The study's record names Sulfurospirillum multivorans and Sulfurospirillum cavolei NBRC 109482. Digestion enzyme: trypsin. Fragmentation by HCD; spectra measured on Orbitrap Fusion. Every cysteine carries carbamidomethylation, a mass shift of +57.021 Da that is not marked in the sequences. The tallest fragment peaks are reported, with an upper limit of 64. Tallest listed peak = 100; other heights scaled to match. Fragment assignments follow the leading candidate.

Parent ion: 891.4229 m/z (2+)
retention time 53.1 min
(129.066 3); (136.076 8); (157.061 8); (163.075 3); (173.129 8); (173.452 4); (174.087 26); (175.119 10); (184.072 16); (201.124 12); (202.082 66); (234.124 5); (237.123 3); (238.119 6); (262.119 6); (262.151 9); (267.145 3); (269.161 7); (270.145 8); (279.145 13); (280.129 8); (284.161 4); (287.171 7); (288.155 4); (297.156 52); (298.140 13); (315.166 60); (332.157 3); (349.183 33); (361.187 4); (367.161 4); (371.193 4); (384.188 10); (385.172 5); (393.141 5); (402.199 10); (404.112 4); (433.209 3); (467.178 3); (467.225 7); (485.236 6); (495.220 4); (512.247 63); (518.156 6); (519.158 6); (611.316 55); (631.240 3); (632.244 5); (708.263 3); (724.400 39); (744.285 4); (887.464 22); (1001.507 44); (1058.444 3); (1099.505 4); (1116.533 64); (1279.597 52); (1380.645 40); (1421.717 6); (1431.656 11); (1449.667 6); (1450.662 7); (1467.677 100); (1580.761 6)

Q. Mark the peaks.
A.
| m/z | ion |
|---|---|
| 175.119 | y1 +R |
| 262.151 | y2 +S |
| 349.183 | y3 +S |
| 512.247 | y4 +Y |
| 611.316 | y5 +V |
| 724.400 | y6 +I |
| 887.464 | y7 +Y |
| 1001.507 | y8 +N |
| 1116.533 | y9 +D |
| 1279.597 | y10 +Y |
| 1380.645 | y11 +T |
| 1467.677 | y12 +S |
| 1580.761 | y13 +I |
| 202.082 | b2 +NS |
| 315.166 | b3 +I |
| 402.199 | b4 +S |
| 1058.444 | b9 |
| 332.157 | y3-NH3 |
| 495.220 | y4-NH3 |
| 1099.505 | y9-NH3 |
| 1449.667 | y12-H2O |
| 1450.662 | y12-NH3 |
| 184.072 | b2-H2O |
| 297.156 | b3-H2O |
| 298.140 | b3-NH3 |
| 384.188 | b4-H2O |
| 385.172 | b4-NH3 |
| 485.236 | b5-H2O |
| 174.087 | a2 |
| 287.171 | a3 |
| 173.129 | int(SI-CO) |
| 201.124 | int(SI) |
| 270.145 | int(SIS-H2O) |
| 288.155 | int(SIS) |
| 393.141 | int(YDN) |
| 467.178 | int(STYD) |
| 136.076 | immonium Y |

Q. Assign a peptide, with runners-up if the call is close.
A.
1) NSISTYDNYIVYSSR	0.99